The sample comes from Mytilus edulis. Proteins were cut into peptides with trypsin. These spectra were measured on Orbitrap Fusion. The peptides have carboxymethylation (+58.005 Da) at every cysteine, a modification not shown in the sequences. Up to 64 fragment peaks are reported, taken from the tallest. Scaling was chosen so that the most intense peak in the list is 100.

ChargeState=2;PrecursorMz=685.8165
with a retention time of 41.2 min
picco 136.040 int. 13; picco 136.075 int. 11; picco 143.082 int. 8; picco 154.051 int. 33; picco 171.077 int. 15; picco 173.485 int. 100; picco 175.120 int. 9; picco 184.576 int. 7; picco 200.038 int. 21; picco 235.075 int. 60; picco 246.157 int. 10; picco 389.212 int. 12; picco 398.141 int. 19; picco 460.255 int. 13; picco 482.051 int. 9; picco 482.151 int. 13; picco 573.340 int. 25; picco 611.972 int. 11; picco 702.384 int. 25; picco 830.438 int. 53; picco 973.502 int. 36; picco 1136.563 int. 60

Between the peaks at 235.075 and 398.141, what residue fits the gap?
A residue mass of 163.063, that of tyrosine (Y), matches the observed gap of 163.066.

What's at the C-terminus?
Residue: arginine (R).

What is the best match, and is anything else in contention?
  SM[Oxidation]YE[Methyl]QELAE[Methyl]AR: 0.90

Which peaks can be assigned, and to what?
y(1)	175.120
y(2)	246.157
y(3)	389.212
y(4)	460.255
y(5)	573.340
y(6)	702.384
y(7)	830.438
y(8)	973.502
y(9)	1136.563
b(2)	235.075
b(3)	398.141
b(2)-64	171.077
immonium Y	136.075